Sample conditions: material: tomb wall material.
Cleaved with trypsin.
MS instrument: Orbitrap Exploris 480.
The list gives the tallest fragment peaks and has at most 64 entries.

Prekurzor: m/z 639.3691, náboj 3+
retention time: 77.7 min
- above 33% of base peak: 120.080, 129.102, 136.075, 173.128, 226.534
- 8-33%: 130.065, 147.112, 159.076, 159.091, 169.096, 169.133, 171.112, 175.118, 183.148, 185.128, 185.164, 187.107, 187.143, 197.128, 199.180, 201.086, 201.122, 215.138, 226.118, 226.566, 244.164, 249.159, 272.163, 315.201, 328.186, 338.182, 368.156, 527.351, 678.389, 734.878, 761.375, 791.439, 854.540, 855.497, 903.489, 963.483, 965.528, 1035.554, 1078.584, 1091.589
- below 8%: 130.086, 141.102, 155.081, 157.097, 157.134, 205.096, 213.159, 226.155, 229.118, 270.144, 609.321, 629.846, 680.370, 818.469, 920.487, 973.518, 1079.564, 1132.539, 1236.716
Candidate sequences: {"FGYIKAPEGVDVILVAPK": "confident"}
Monoisotopic mass: 1915.0819 Da; Precursor mass error: +1.9 ppm; Matched intensity: 39%; Cleavages seen: 9 of 17; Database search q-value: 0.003; Neutral mass: 1915.085 Da; Residues whose order the peaks leave open: F1-G2, I4-A6, P7-G9, D11-I13, L14-V15
Peaks accounted for: 120.08 F immonium, 129.10 y1-H2O, 130.09 y1-NH3, 136.08 Y immonium, 147.11 y1, 205.10 b2, 226.16 y2-H2O, 244.16 y2, 315.20 y3, 328.19 internal DVI, 368.16 b3, 527.35 y5, 680.37 b6, 854.54 y8, 963.48 b9, 1236.72 y12